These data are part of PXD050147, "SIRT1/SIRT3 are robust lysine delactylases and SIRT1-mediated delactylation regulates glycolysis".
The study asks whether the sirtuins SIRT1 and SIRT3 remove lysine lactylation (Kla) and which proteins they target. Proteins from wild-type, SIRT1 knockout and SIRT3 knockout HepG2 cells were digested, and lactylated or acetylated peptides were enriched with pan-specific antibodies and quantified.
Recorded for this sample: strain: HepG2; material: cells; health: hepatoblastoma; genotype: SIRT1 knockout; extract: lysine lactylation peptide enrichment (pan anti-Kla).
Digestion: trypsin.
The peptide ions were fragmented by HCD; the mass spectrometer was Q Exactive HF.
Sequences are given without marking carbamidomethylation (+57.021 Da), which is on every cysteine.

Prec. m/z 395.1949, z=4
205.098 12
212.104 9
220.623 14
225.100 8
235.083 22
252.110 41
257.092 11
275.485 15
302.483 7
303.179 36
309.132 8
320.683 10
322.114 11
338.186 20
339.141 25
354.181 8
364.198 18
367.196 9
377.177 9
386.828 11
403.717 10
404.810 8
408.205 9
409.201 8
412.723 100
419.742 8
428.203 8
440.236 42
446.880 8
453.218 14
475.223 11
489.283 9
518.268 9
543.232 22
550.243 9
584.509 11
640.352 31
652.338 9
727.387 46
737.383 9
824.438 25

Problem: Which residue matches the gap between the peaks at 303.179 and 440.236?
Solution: The difference is 137.057, which corresponds to histidine (H), residue mass 137.059.

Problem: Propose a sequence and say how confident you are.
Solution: GFNHSPNPSK(lac)HQR [strong]

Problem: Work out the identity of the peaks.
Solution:
412.72  y6++
727.39  y5
440.24  y3
252.11  int(NH)
303.18  y2
640.35  y4
339.14  int(NHS)
824.44  y6
543.23  b5
364.20  y5++
275.49  y6+++
220.62  y3++
205.10  b2
403.72  y6-H2O++
320.68  y4++
212.10  int(PN)
518.27  y8++
225.10  int(HS)

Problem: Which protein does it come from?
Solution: Zinc finger protein 195 (ZNF195, O14628), residues 390 to 402.

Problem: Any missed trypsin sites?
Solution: No site was missed.

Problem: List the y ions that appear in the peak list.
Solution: y2, y3, y4, y5, y6 and y8.